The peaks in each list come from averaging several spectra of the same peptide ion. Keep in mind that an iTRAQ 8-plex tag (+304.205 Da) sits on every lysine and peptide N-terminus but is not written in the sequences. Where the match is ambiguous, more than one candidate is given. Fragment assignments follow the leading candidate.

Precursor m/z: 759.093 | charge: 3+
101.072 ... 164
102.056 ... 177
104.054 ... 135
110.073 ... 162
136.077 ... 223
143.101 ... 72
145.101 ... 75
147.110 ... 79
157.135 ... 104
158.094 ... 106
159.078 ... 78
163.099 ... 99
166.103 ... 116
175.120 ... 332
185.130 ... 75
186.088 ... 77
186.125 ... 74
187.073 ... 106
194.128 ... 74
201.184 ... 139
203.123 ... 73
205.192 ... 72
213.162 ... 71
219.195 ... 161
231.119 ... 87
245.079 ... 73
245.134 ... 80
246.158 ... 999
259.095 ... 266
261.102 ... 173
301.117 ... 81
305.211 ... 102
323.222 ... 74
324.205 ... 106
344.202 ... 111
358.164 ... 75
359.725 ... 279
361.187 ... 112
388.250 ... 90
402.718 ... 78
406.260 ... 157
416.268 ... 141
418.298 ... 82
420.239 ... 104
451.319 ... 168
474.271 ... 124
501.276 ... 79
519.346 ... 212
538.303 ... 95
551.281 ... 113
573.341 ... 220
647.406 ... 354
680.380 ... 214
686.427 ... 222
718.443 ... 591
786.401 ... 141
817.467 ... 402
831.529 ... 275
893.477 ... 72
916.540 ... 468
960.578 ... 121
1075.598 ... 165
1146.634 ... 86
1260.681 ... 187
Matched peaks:
175.12 y1 +R
246.16 y2 +A
361.19 y3 +D
474.27 y4 +I
573.34 y5 +V
686.43 y6 +L
817.47 y7 +M
916.54 y8 +V
406.26 b1 +T
519.35 b2 +L
647.41 b3 +Q
718.44 b4 +A
831.53 b5 +I
960.58 b6 +E
1075.60 b7 +D
1146.63 b8 +A
1260.68 b9 +N
158.09 y1-NH3
157.14 internal AI-CO
159.08 internal DA-CO
185.13 internal AI
186.09 internal AN
187.07 internal DA
203.12 internal VM-CO
213.16 internal LV
231.12 internal VM
245.08 internal ED
245.13 internal ML
301.12 internal DAN
344.20 internal VML
358.16 internal IED
101.07 immonium Q
102.06 immonium E
104.05 immonium M
305.21 intact tag
First choice: TLQAIEDANVVMLVIDAR - firm, 99%
PTMs: only the fixed ones
Elemental formula: C92[13C]7H171N26[15N]O31S
Backbone bonds with an ion: 17 of 17
Protein: GTPase Der (der, P0A6P5)
Taxon: Escherichia coli
Residues whose order the peaks leave open: none

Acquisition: Organism of origin: Escherichia coli. The data were collected using HCD fragmentation.